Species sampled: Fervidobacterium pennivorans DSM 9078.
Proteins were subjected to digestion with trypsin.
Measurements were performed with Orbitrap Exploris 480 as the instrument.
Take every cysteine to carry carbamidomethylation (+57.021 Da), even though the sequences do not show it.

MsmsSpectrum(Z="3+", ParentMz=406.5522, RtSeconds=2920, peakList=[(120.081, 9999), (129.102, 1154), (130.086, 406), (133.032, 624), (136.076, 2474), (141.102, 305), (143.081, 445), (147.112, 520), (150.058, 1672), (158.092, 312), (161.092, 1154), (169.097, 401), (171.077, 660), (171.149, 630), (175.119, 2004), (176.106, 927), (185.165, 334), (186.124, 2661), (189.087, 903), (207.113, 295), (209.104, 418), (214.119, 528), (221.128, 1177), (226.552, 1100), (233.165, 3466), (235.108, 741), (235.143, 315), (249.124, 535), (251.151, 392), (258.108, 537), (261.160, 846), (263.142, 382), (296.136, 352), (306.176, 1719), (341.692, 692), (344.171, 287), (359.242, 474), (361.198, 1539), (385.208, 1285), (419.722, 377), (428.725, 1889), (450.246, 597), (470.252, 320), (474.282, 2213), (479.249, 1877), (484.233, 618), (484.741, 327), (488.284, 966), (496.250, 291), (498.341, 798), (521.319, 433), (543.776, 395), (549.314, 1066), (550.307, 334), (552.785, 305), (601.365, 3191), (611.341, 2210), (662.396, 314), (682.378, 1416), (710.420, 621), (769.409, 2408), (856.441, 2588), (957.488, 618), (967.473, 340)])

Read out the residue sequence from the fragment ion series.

Since the precursor at m/z 406.5522 has charge 3+, its neutral mass is 1216.635 Da.

From a start of water plus a proton (19.018), the y ions read from the C-terminal end:
y1 175.119: +156.101 = R
y2 361.198: +186.079 = W
y3 474.282: +113.084 = L/I
y4 611.341: +137.059 = H
y5 682.378: +71.037 = A
y6 769.409: +87.031 = S
y7 856.441: +87.032 = S
y8 957.488: +101.047 = T
Remainder from the last y ion to MH+: 260.15 = a gap (could be F + L/I, in either order)

From these steps alone: <260.15>TSSAHLWR. L stands for leucine or isoleucine, which have the same mass.

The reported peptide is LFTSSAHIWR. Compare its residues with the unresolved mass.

- LF: calculated 260.152, observed 260.15
Total: 1216.635 Da calculated, 1216.635 Da from the precursor.

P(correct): 0.99
Peak assignments: 120.081 immonium F | 233.165 a2 | 856.441 y7 | 769.409 y6 | 474.282 y3 | 611.341 y4 | 175.119 y1 | 428.725 y7²⁺ | 479.249 y8²⁺ | 306.176 y4²⁺ | 361.198 y2 | 682.378 y5 | 385.208 y6²⁺ | 221.128 internal FT-CO | 161.092 internal TS-CO | 189.087 internal TS | 261.160 b2 | 341.692 y5²⁺ | 171.077 internal TS-H2O | 957.488 y8 | 249.124 internal FT | 209.104 internal AH | 543.776 y9-H2O²⁺ | 251.151 internal HI | 419.722 y7-H2O²⁺ | 296.136 internal SAH | 158.092 y1-NH3 | 552.785 y9²⁺ | 344.171 y2-NH3